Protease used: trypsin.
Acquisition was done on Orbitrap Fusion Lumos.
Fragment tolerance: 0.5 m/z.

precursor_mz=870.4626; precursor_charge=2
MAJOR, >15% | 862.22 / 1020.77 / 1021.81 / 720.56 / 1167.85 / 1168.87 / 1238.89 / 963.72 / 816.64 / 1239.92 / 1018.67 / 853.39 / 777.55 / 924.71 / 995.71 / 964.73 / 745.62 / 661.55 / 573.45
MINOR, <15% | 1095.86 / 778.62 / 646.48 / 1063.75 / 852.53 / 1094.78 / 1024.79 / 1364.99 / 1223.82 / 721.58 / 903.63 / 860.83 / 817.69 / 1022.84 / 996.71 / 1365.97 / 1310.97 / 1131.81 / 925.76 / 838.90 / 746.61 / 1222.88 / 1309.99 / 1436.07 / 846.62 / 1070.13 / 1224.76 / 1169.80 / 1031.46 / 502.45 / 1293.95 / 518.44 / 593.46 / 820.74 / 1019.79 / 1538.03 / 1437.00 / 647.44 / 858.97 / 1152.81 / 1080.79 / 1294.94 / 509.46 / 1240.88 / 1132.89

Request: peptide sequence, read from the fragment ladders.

Precursor (2+) at m/z 870.4626: neutral mass 1738.911 Da.

The y ladder begins at 19.018 (water plus a proton) and is read from the C-terminus:
y(n) 518.44: +499.42 = a gap, not read here
y(n) 646.48: +128.04 = K/Q
y(n) 745.62: +99.14 = V
y(n) 816.64: +71.02 = A
y(n) 963.72: +147.08 = F
y(n) 1020.77: +57.05 = G
y(n) 1167.85: +147.08 = F
y(n) 1238.89: +71.04 = A
y(n) 1309.99: +71.10 = A
Last y ion to MH+: 429.93 = a gap, not read here

b-ion series, N-terminus onward, starting at 1.007 (a proton):
b(n) 502.45: +501.44 = a gap, not read here
b(n) 573.45: +71.00 = A
b(n) 720.56: +147.11 = F
b(n) 777.55: +56.99 = G
b(n) 924.71: +147.16 = F
b(n) 995.71: +71.00 = A
b(n) 1094.78: +99.07 = V
b(n) 1222.88: +128.10 = K/Q
b(n) 1293.95: +71.07 = A
b(n) 1364.99: +71.04 = A
b(n) 1436.07: +71.08 = A
From the last b ion to the whole peptide (MH+, less water): 285.84 = a gap, not read here

The steps fix (429.93 Da)AAFGFAV(K/Q)AAA(285.84 Da), where a mass stands for residues that they leave open.

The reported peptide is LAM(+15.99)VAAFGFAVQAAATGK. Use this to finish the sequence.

- LAM(+15.99)V: calculated 430.225, observed 429.93
- TGK: calculated 286.164, observed 285.84
Total: 1738.908 Da calculated, 1738.911 Da from the precursor.

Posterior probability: 99%
Annotation: b5 (502.45) | y6 (518.44) | b6 (573.45) | y7 (646.48) | y7 13C (647.44) | b7 (720.56) | b7 13C (721.58) | y8 (745.62) | y8 13C (746.61) | b8 (777.55) | y9 (816.64) | y9 13C (817.69) | b9 (924.71) | b9 13C (925.76) | y10 (963.72) | y10 13C (964.73) | b10 (995.71) | b10 13C (996.71) | y11 (1020.77) | y11 13C (1021.81) | b11 (1094.78) | y12 (1167.85) | y12 13C (1168.87) | b12 (1222.88) | y13 (1238.89) | y13 13C (1239.92) | b13 (1293.95) | b13 13C (1294.94) | y14 (1309.99) | b14 (1364.99) | b14 13C (1365.97) | b15 (1436.07) | b15 13C (1437.00) | y16-H2O (1538.03)